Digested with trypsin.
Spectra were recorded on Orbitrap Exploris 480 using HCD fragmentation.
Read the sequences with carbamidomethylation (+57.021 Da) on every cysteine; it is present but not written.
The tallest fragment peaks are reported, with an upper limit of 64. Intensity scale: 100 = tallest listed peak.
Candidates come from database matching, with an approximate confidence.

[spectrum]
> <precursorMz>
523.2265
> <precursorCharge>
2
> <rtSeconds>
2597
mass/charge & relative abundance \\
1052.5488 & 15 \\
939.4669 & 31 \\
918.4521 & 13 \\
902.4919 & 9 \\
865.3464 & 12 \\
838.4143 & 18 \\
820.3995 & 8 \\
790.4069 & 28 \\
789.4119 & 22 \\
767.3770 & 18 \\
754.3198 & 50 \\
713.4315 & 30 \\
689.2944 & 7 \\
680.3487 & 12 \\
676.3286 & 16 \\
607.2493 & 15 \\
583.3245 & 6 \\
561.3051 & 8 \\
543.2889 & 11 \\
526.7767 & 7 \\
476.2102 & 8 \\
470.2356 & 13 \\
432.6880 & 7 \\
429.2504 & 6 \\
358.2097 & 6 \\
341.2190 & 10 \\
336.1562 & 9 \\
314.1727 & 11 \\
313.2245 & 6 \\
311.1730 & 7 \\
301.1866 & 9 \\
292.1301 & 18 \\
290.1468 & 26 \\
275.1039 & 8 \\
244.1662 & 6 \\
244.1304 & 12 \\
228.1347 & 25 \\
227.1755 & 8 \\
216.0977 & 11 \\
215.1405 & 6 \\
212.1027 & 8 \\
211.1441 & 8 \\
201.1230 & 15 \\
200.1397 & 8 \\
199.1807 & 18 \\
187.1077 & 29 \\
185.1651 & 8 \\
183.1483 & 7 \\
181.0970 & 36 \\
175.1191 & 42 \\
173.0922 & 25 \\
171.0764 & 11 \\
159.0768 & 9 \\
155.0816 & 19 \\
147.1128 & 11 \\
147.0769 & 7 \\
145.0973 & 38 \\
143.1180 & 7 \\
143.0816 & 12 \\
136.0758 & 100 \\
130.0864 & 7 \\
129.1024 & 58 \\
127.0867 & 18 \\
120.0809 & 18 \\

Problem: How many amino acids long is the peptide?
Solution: It has 8 residues.

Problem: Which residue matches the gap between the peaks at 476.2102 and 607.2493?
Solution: They sit 131.0391 apart, and that matches methionine (M) (residue mass 131.0405).

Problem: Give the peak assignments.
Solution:
mz,ion
175.1191,y1 +R
290.1468,y2 +D
476.2102,y4 +AD
607.2493,y5 +M
754.3198,y6 +F
292.1301,b2 +YQ
865.3464,y7-NH3
432.6880,y7-H2O^2
275.1039,b2-NH3
120.0809,immonium F
136.0758,immonium Y

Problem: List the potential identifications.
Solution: YQFMADDR
Estimated confidence: 99%

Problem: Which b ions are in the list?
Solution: b2.

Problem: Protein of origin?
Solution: Flavin carrier protein 3 (FLC3_2, A0ABP0C4V2, Sporothrix eucalyptigena), residues 611 to 618; it is shared, with other genes numbering 2.

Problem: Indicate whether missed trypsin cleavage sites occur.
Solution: Zero.

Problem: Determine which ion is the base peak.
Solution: The peak at m/z 136.0758 belongs to immonium Y, i.e. the immonium ion of tyrosine.